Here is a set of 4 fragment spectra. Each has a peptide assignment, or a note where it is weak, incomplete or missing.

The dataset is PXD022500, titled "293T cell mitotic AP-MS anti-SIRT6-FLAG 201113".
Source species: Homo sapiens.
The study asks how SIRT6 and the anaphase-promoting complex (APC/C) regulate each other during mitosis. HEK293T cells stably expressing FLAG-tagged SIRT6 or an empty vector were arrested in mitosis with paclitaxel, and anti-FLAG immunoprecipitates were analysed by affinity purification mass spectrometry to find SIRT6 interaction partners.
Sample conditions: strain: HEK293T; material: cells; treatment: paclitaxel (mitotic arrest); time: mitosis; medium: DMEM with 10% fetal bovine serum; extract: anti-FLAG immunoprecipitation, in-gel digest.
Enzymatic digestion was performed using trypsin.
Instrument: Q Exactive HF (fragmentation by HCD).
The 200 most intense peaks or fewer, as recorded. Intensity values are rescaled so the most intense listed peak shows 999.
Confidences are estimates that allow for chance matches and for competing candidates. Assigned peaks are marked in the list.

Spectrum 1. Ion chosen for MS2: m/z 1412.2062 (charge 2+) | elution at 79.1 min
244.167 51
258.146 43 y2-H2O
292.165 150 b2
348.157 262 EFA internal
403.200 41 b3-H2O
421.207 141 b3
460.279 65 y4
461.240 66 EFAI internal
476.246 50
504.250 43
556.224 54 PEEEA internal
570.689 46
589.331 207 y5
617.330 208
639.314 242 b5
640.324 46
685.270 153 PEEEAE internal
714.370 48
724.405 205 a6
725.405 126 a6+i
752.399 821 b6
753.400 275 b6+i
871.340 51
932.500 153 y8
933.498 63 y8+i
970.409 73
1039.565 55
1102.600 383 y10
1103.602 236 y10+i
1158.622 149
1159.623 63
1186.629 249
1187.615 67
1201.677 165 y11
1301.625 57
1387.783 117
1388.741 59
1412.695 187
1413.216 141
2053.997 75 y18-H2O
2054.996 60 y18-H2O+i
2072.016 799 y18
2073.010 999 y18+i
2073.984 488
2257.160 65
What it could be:
* YKEFAIPEEEAEWVGLTLEEAIEK, 90%
Precursor mass error: +2.7 ppm | Intensity explained: 71% | Observed mass: 2822.398 Da

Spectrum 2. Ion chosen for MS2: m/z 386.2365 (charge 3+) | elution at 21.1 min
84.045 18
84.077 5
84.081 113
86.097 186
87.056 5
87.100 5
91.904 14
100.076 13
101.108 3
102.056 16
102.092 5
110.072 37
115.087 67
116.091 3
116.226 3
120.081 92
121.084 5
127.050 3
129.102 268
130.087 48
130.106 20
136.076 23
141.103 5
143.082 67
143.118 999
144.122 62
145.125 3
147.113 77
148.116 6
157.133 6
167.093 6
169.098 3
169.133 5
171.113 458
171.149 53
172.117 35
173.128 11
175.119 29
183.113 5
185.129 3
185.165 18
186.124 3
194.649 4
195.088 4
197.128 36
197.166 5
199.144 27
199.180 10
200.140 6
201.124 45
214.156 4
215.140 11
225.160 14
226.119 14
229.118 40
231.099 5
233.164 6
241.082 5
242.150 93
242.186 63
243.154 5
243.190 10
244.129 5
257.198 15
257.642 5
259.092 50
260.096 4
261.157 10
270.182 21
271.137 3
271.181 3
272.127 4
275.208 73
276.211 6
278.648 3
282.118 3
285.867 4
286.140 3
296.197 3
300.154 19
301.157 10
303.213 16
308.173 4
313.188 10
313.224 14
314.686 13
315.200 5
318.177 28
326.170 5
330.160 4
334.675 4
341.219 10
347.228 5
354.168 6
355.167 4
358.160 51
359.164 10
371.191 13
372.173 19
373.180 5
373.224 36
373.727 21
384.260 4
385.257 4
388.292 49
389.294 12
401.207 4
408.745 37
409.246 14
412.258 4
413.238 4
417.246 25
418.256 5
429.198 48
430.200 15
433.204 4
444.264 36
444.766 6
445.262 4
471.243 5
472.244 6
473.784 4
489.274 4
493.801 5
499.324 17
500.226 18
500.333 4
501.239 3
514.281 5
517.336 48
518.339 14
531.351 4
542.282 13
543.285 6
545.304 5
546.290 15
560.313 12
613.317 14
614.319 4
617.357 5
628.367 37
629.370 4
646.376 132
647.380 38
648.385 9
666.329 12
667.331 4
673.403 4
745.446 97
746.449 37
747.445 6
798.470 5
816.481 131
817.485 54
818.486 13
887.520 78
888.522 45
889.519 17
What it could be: no peptide assigned
Observed mass: 1155.688 Da

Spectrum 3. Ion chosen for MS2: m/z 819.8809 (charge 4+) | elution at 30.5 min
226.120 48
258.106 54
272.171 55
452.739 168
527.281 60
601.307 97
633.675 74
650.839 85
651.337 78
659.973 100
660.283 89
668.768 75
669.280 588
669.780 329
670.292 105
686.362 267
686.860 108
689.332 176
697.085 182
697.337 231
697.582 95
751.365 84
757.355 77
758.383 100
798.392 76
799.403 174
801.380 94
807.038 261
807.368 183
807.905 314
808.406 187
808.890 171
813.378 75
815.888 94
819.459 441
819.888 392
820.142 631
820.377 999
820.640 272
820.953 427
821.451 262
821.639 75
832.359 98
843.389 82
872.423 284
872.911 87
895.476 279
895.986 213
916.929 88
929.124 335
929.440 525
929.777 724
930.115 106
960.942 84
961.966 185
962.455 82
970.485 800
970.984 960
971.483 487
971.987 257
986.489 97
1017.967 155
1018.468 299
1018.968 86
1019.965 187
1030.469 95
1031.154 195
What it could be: none found
Observed mass: 3275.494 Da

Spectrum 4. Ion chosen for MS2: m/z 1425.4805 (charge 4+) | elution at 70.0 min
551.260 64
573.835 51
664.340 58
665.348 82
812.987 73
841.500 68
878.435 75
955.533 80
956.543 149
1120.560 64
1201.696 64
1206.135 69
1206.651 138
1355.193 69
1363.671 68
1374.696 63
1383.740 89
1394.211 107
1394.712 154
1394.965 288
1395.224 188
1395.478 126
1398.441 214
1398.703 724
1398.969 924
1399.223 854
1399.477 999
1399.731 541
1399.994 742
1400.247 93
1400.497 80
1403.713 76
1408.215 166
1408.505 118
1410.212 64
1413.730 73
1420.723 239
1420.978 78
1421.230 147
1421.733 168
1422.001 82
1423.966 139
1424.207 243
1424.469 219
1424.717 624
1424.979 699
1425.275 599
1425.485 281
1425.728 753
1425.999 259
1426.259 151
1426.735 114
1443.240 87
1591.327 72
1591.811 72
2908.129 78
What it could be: not identified
Observed mass: 5697.893 Da